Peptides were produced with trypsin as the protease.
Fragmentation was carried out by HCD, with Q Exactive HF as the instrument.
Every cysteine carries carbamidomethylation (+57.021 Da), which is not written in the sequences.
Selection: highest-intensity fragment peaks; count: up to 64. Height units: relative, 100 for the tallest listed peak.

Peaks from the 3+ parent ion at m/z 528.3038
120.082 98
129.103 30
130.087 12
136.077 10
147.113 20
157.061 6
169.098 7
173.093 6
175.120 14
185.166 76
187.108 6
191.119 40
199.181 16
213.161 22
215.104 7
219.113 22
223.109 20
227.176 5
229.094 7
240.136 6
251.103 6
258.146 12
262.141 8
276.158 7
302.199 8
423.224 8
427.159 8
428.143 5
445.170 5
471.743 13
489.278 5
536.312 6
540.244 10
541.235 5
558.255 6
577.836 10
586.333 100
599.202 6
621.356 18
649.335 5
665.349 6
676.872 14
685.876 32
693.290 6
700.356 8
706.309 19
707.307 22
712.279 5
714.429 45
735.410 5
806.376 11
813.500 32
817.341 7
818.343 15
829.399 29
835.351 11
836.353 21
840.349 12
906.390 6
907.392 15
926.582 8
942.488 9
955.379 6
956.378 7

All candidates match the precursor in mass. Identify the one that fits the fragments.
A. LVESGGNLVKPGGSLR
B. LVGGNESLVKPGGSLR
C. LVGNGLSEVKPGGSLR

Answer: A
How many b and y ions match? 11 for A, 9 for B and 8 for C.

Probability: 99%
Labelled peaks:
175.120 y1
489.278 y5
586.333 y6
714.429 y7
813.500 y8
926.582 y9
577.836 y12^2
621.356 y13^2
685.876 y14^2
735.410 y15^2
213.161 b2
676.872 y14-H2O^2
185.166 a2
229.094 internal GGN
240.136 internal GSL-H2O
258.146 internal GSL